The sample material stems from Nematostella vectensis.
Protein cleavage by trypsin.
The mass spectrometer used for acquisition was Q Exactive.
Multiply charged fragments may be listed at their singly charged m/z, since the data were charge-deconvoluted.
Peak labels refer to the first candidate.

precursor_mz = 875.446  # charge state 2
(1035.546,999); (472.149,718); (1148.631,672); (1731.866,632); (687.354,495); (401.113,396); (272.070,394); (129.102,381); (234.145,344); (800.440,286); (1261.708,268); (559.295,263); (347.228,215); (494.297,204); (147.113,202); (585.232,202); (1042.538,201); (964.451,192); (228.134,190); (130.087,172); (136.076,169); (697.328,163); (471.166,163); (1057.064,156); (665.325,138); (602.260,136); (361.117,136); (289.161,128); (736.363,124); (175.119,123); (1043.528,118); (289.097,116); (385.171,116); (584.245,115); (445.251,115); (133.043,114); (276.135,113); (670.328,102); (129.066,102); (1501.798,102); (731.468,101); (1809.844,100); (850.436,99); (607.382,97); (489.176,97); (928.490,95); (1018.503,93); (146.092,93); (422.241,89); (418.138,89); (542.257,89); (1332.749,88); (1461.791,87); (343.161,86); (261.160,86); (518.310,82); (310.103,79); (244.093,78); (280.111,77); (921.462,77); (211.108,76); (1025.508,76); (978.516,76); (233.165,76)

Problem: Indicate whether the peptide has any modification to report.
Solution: The answer is yes: carbamidomethylation on C2.

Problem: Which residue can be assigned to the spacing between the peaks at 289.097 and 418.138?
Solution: Measured gap 129.041 versus residue mass 129.043: a match to glutamate (E).

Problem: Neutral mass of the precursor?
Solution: Result 1748.877 Da; calc: (m/z − 1.00728) × 2.

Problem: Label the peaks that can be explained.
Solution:
- y1-H2O, 129.102
- y1-NH3, 130.087
- immonium C(cam), 133.043
- y1, 147.113
- int(LF-CO), 233.165
- y2, 234.145
- int(QD), 244.093
- int(LF), 261.160
- b2-NH3, 272.070
- b2, 289.097
- y3, 347.228
- int(C(cam)EA), 361.117
- b3-NH3, 401.113
- b3, 418.138
- b4-H2O, 471.166
- b4-NH3, 472.149
- b4, 489.176
- y4, 494.297
- b5-H2O, 584.245
- b5-NH3, 585.232
- b5, 602.260
- y5, 607.382
- b6-H2O, 697.328
- y8, 978.516
- y9, 1035.546
- y10, 1148.631
- y11, 1261.708
- y12, 1332.749
- y13, 1461.791

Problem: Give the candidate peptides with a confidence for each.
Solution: QC(cam)EALLGQQDLFLSK (near certain)

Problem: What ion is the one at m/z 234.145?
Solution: That peak, m/z 234.145, is y2: the last 2 residues (SK), charge 1+.